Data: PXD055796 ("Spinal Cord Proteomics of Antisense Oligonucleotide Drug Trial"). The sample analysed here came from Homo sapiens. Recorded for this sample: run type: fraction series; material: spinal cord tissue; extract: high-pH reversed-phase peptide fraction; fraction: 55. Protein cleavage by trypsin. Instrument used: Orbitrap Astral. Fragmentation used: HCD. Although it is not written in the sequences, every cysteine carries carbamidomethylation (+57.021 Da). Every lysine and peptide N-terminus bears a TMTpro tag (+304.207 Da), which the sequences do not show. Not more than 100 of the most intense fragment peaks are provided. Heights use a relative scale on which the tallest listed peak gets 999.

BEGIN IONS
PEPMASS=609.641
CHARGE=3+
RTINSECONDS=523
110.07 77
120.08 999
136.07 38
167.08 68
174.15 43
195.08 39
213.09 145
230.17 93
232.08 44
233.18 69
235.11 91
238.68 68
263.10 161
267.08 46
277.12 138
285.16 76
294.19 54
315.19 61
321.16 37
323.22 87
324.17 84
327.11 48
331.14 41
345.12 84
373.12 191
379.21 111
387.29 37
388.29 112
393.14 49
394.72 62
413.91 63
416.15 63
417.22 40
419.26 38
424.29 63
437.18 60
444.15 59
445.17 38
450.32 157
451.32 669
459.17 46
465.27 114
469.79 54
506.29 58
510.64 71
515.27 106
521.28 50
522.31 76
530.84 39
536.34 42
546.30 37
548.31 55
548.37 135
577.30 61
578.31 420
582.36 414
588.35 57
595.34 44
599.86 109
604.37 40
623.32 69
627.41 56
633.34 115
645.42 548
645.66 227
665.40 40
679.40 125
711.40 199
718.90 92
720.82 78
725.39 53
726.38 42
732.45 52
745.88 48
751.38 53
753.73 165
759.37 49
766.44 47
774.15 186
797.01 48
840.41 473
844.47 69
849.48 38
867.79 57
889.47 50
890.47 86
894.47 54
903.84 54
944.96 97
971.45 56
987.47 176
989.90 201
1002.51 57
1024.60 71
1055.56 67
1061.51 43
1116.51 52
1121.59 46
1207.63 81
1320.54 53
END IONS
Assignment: GSEFDFEEMK
Confidence in the match: near certain, 99%
Explained intensity: 32% | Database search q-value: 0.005 | Source protein: Rab GDP dissociation inhibitor beta (GDI2, P50395) | Position in protein: 426-435 | Observed mass: 1825.901 Da | Order not shown by the fragments: G1-E3
Interpreted peaks:
| m/z | ion |
|---|---|
| 120.08 | imm F |
| 451.32 | y1 |
| 578.31 | b3 |
| 582.36 | y2 |
| 711.40 | y3 |
| 725.39 | b4 |
| 840.41 | b5 |
| 987.47 | b6 |
| 1116.51 | b7 |